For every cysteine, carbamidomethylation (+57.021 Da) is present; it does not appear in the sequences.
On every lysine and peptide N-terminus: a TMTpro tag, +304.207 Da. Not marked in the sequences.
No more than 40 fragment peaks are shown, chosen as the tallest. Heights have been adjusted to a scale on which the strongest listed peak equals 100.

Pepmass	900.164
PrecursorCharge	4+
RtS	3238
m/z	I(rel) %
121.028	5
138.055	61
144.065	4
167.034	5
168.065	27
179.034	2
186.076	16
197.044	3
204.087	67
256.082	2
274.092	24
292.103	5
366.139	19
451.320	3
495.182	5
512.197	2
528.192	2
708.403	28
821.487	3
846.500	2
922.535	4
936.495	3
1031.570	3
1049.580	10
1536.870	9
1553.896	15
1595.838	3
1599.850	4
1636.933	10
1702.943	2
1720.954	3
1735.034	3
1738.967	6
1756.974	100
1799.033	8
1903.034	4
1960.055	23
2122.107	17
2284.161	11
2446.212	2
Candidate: GGNVTLPCK carrying about 2044 Da of N-glycan of unsettled composition, 90%
Measured neutral mass: 3596.627 Da
Peak annotations: 138.055 is ox HexNAc fragment | 144.065 is ox HexNAc fragment | 168.065 is ox HexNAc-2H2O | 186.076 is ox HexNAc-H2O | 204.087 is ox HexNAc | 274.092 is ox NeuAc-H2O | 292.103 is ox NeuAc | 366.139 is ox HexHexNAc | 451.320 is y1 | 512.197 is ox HexHexNAcFuc | 528.192 is ox Hex2HexNAc | 708.403 is y3 | 821.487 is y4 | 846.500 is b6 | 922.535 is y5 | 1553.896 is Y0 | 1756.974 is Y1 | 1903.034 is Y1+Fuc | 1960.055 is Y2 | 2122.107 is Y3 | 2284.161 is Y4 | 2446.212 is Y5

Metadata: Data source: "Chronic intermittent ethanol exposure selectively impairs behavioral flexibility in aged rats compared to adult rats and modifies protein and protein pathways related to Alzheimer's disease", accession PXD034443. Organism(s): Rattus norvegicus. The sample: material: hippocampus; time: aged (70 weeks old at start); tmt mix: ethanol gavage and water gavage rats; fraction: 2. The proteins were cleaved with trypsin. The spectra were recorded on Q Exactive HF.